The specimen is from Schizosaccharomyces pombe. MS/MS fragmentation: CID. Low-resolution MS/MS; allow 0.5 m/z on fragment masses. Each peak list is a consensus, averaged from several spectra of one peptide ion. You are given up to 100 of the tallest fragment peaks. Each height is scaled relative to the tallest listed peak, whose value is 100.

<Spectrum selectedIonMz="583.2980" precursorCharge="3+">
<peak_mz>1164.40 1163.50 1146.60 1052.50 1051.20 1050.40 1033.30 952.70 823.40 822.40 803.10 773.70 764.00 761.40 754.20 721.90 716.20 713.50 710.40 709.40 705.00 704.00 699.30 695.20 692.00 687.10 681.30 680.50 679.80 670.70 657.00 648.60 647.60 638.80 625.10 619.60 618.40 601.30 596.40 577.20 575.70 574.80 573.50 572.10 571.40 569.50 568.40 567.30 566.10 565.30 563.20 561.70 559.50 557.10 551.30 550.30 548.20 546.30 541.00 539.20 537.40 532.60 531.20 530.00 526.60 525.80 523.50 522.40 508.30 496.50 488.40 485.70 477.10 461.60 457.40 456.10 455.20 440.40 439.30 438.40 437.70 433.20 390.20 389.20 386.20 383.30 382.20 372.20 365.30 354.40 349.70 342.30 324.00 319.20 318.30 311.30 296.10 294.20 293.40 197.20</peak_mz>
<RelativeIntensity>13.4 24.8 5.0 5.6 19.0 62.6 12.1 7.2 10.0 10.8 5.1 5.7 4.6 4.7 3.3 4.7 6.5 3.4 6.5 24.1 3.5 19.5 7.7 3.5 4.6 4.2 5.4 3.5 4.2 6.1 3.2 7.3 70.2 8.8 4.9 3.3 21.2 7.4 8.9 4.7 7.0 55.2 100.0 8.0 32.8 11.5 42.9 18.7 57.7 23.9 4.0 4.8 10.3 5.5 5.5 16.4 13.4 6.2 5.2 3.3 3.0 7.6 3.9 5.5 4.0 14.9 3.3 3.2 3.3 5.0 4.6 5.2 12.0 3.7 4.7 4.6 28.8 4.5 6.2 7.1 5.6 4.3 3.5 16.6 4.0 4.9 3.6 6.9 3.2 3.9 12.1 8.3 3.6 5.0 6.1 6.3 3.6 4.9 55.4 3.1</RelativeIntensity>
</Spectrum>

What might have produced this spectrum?
ANGVIYC(cam)SGQIPVANGK (0.99)

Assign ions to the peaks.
{"389.20": "y4", "293.40": "y6^2", "349.70": "y7^2", "485.70": "y10^2", "566.10": "y11^2", "647.60": "y12^2", "704.00": "y13^2", "455.20": "b5", "618.40": "b6", "1050.40": "b10", "525.80": "b10^2", "1163.50": "b11", "601.30": "b6-NH3", "573.50": "b11-H2O^2", "638.80": "y12-NH3^2 or y12-H2O^2", "390.20": "y4 iso1", "456.10": "b5 iso1", "619.60": "b6 iso1", "1164.40": "b11 iso1"}

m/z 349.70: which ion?
mz=349.70; ion=y7^2; description=the last 7 residues (IPVANGK), charge 2+

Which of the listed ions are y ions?
y4, y6, y7, y10, y11, y12 and y13.

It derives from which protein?
Protein mmf1, mitochondrial (mmf1, O43003), residues 59 to 75.